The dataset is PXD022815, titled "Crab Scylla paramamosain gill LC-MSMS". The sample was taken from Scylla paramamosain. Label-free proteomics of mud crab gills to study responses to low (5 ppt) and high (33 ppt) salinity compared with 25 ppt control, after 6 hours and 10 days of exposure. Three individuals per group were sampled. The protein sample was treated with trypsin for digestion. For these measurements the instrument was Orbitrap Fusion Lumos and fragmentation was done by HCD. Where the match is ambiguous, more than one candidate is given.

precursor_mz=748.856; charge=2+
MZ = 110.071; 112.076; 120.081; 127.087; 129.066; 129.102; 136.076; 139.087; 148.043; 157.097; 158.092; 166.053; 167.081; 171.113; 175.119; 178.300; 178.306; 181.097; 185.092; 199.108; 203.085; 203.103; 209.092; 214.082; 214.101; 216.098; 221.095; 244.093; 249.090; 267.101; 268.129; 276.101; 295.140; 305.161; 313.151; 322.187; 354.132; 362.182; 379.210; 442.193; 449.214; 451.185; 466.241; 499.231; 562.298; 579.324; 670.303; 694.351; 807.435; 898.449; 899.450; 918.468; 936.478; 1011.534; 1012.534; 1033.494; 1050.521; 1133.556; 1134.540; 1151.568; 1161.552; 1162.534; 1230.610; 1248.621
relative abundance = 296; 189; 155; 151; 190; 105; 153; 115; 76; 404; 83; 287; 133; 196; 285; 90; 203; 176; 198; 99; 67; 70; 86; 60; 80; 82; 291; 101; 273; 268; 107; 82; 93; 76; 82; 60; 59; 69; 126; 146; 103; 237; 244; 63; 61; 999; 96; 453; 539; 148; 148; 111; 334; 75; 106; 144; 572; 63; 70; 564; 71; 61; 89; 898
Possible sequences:
1. M(+15.99)TPTNELDLSGFR: 99%
Theoretical neutral mass: 1495.6977 Da
Cleavages seen: 11 of 12
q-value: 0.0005
Order not fixed by the main ion series: M1-T2
Fragment ions: 175.119 [y1 +R], 322.187 [y2 +F], 379.210 [y3 +G], 466.241 [y4 +S], 579.324 [y5 +L], 694.351 [y6 +D], 807.435 [y7 +L], 936.478 [y8 +E], 1050.521 [y9 +N], 1151.568 [y10 +T], 1248.621 [y11 +P], 249.090 [b2 +M(+15.99)T], 158.092 [y1-NH3], 305.161 [y2-NH3], 362.182 [y3-NH3], 449.214 [y4-NH3], 562.298 [y5-NH3], 918.468 [y8-H2O], 1033.494 [y9-NH3], 1133.556 [y10-H2O], 1134.540 [y10-NH3], 1230.610 [y11-H2O], 185.092 [b2-CH4SO], 221.095 [a2], 171.113 [int. TP-CO], 181.097 [int. TP-H2O], 199.108 [int. TP], 216.098 [int. TN], 244.093 [int. NE], 295.140 [int. PTN-H2O], 313.151 [int. PTN], 442.193 [int. PTNE], 670.303 [int. PTNELD], 120.081 [F immonium]